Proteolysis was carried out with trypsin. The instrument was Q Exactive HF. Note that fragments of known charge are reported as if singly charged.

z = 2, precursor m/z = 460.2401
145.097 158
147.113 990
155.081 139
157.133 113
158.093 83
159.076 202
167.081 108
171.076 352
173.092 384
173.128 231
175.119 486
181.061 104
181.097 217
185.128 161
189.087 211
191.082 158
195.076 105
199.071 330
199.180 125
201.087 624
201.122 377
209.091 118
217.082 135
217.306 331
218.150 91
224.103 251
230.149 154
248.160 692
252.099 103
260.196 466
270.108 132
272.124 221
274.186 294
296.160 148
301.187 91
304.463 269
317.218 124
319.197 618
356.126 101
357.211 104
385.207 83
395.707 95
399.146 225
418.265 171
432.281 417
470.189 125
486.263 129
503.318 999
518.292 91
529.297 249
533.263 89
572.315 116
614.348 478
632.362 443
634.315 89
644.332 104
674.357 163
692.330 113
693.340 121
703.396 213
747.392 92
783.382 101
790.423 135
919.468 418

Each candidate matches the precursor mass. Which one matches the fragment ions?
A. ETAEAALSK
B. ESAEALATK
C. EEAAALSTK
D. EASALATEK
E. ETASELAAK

B = ESAEALATK.

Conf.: near certain
Explained peaks:
m/z 147.11: y(1)
m/z 248.16: y(2)
m/z 319.20: y(3)
m/z 432.28: y(4)
m/z 503.32: y(5)
m/z 632.36: y(6)
m/z 703.40: y(7)
m/z 790.42: y(8)
m/z 217.08: b(2)
m/z 230.15: y(2)-H2O
m/z 301.19: y(3)-H2O
m/z 614.35: y(6)-H2O
m/z 199.07: b(2)-H2O
m/z 270.11: b(3)-H2O
m/z 399.15: b(4)-H2O
m/z 470.19: b(5)-H2O
m/z 189.09: a(2)
m/z 919.47: precursor
m/z 145.10: internal-AT-CO
m/z 155.08: internal-AT-H2O
m/z 157.13: internal-AL-CO
m/z 159.08: internal-SA
m/z 173.09: internal-AT
m/z 185.13: internal-AL
m/z 201.09: internal-AE
m/z 272.12: internal-AEA
m/z 357.21: internal-ALAT
m/z 385.21: internal-AEAL